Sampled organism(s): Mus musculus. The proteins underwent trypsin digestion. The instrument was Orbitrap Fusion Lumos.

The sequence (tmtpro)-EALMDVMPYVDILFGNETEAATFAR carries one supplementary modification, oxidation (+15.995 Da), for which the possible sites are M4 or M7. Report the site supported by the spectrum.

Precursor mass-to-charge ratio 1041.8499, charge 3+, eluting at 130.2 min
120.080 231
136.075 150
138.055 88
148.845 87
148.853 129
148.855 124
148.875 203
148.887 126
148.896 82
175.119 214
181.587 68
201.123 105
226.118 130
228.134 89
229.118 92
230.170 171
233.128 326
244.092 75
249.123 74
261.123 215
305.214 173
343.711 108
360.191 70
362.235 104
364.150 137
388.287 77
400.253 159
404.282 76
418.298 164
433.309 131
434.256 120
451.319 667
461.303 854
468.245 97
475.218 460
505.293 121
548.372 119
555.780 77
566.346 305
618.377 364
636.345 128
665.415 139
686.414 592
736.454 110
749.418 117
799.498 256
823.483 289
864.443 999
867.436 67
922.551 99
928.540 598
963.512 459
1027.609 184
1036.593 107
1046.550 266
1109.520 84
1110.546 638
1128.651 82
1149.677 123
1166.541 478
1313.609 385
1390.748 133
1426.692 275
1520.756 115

A modification at M7 accounts for b4 at 749.418, b5 at 864.443 and b6 at 963.512, whereas one at M4 does not. M7 carries the modification: (tmtpro)-EALMDVM(ox)PYVDILFGNETEAATFAR.

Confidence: very strong
What each peak is:
175.119 → y1
636.345 → y6
1109.520 → y10
1166.541 → y11
1313.609 → y12
1426.692 → y13
434.256 → b1
505.293 → b2
618.377 → b3
749.418 → b4
864.443 → b5
963.512 → b6
1110.546 → b7
1046.550 → b7-CH4SO
1520.756 → b11-CH4SO
360.191 → PYV internal
475.218 → PYVD internal
120.080 → F immonium
136.075 → Y immonium
305.214 → cleaved tag